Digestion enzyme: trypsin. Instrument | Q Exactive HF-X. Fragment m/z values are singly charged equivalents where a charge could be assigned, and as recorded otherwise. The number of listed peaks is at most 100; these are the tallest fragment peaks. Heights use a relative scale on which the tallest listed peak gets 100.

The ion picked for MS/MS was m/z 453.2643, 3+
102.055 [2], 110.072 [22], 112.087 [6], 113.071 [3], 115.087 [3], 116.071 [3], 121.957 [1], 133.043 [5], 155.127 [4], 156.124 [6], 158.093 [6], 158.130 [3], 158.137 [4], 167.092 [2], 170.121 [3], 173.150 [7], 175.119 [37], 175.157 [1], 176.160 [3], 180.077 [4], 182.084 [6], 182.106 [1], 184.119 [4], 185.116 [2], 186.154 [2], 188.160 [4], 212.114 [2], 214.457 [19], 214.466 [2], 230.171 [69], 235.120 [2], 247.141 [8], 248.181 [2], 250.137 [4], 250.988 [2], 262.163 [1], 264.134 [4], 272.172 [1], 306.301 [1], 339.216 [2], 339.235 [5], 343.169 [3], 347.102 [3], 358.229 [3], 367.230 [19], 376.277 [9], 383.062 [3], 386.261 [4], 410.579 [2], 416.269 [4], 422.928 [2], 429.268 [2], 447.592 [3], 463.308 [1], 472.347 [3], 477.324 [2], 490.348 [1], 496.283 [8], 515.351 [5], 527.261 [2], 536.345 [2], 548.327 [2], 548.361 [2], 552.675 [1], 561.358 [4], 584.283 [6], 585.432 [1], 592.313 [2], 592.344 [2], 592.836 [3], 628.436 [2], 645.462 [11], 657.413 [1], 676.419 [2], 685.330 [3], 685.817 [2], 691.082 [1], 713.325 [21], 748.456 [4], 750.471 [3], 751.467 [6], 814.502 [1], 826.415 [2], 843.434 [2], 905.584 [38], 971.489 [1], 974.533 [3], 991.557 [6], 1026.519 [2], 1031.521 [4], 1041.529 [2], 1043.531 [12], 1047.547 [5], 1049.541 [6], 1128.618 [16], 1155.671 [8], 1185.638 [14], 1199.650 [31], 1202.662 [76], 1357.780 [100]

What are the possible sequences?
  [+229.1629]-HC[+57.0215]GELK[+229.1629]R 98%

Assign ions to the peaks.
mz,ion
1357.780,parent
230.171,whole tag
175.119,y1
110.072,imm(H)
713.325,b4
367.230,b1
645.462,y3
496.283,y6++
112.087,imm(R-NH3)
584.283,b3
158.093,y1-NH3
991.557,y6
133.043,imm(C(cam))
515.351,y2-NH3
339.235,a1
184.119,b1++
416.269,y5++
264.134,b2++
347.102,internal C[+57.0215]GE
447.592,parent-NH3+++
974.533,y6-NH3
685.330,a4
527.261,b2
628.436,y3-NH3
102.055,imm(E)
592.344,b6++
826.415,b5
657.413,internal GELK[+229.1629]
814.502,y5-NH3

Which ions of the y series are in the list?
y1, y3, y5 and y6.

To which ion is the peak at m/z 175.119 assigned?
Peak at m/z 175.119, assigned y1: the last residue (R), charge 1+.

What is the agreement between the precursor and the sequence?
Error +0.7 ppm vs. calculated m/z 453.2640.

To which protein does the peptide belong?
Tumor protein D54 (TPD52L2, O43399), residues 73 to 79.